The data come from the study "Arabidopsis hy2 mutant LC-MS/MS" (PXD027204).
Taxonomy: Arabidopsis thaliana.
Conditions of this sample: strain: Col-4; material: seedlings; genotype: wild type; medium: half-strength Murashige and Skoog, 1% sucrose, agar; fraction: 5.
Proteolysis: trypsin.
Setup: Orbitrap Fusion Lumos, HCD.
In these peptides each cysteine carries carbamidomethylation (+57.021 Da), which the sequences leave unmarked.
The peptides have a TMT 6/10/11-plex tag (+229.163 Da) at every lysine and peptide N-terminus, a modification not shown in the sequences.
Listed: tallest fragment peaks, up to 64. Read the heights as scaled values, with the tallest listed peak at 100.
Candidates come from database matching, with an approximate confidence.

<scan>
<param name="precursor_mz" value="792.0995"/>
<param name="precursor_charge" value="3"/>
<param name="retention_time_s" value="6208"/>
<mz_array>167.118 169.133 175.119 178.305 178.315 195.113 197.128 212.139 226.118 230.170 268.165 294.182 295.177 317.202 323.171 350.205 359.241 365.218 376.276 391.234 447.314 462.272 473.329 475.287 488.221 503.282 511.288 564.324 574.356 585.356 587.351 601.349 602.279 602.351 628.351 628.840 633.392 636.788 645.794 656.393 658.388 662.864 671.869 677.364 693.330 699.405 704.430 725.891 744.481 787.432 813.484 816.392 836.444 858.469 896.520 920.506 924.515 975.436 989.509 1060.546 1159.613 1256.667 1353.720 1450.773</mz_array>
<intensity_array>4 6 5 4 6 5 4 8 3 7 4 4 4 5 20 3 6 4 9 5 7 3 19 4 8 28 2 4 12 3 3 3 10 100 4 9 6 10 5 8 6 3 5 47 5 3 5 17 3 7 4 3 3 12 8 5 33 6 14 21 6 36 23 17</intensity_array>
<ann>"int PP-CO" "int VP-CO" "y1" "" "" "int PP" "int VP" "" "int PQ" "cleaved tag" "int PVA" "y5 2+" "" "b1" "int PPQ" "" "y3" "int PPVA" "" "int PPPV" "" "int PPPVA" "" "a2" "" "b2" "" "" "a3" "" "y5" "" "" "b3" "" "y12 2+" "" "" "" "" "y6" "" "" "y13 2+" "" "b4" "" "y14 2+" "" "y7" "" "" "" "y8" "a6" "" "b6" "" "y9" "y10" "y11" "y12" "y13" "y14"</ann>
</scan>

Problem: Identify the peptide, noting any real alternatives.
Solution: SWVPPQPPPVAMAEAVEAIR [high]

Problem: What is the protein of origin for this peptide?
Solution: Peroxisomal membrane protein PEX14 (PEX14, Q9FXT6), residues 427 to 446.

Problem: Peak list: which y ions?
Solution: y1, y3, y5, y6, y7, y8, y9, y10, y11, y12, y13 and y14.

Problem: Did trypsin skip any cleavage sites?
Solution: Missed sites: 0.